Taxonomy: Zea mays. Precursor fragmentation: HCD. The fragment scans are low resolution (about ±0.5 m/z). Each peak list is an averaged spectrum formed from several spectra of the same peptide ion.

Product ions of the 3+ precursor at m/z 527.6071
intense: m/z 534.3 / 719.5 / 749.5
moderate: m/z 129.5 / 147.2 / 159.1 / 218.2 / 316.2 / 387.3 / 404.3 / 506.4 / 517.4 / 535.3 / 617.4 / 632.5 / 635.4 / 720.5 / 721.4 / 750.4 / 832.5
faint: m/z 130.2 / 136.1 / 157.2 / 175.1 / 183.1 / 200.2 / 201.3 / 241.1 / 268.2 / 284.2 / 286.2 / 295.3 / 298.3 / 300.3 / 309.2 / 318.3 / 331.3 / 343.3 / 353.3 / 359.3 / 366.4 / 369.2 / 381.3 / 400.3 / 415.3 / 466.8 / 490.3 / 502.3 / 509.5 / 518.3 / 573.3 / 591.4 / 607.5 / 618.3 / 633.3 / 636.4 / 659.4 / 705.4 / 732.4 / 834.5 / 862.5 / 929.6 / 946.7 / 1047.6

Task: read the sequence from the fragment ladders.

The precursor, m/z 527.6071 with charge state 3+, has neutral mass 1579.799 Da.

y ions in order from the C-terminus, measured from water plus a proton (19.018):
y1 147.2: +128.2 = K/Q
y2 218.2: +71.0 = A
y3 404.3: +186.1 = W
y4 517.4: +113.1 = L/I
y5 632.5: +115.1 = D
y6 719.5: +87.0 = S
y7 832.5: +113.0 = L/I
y8 946.7: +114.2 = N
y9 1047.6: +100.9 = T
Step from the final y ion to the whole peptide (MH+): 533.2 = a gap that this step does not resolve

The b ladder begins at 1.007 (a proton) and is read from the N-terminus:
b2 286.2: +285.2 = possibly E + R, or V + W (order not shown)
b3 387.3: +101.1 = T
b4 534.3: +147.0 = F
b5 635.4: +101.1 = T
b6 749.5: +114.1 = N
b7 862.5: +113.0 = L/I

From these steps alone: {285.2}TFTNLSDLWA(K/Q). I and L are not distinguished.

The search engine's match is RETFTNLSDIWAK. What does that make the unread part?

The gap of 285.2 is RE, calculated 285.144.
The peptide's calculated mass is 1579.799 Da.

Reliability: very strong
Identified fragments:
mz,ion
147.2,y1
218.2,y2
404.3,y3
517.4,y4
632.5,y5
719.5,y6
832.5,y7
946.7,y8
1047.6,y9
286.2,b2
387.3,b3
534.3,b4
635.4,b5
318.3,b5++
749.5,b6
862.5,b7
130.2,y1-NH3
200.2,y2-H2O
201.3,y2-NH3
929.6,y8-NH3
369.2,b3-H2O
617.4,b5-H2O
732.4,b6-NH3
359.3,a3
159.1,Imm-W
518.3,y4 isotope
535.3,b4 isotope
633.3,y5 isotope
636.4,b5 isotope
720.5,y6 isotope
750.4,b6 isotope